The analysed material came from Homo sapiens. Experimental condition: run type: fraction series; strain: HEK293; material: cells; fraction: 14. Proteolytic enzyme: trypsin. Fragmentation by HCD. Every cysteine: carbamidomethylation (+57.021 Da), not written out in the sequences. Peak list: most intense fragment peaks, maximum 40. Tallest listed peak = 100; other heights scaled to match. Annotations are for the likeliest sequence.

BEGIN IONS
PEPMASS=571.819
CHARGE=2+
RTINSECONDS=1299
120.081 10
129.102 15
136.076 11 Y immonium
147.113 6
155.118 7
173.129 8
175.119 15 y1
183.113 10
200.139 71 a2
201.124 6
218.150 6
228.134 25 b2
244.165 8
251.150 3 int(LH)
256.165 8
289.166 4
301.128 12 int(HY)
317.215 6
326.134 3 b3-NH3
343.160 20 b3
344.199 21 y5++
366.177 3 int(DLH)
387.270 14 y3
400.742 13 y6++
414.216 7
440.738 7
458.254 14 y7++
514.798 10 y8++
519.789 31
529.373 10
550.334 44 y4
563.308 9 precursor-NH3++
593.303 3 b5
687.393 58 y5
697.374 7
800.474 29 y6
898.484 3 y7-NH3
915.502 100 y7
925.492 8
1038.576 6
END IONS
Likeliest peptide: NIDLHYIVR
Match confidence: firm, 99%
Modifications: none
Chemical formula: C52H83N15O14
Intensity explained: 74%
Bond coverage: 7 of 8
Protein's organism: Homo sapiens
Measured neutral mass: 1141.623 Da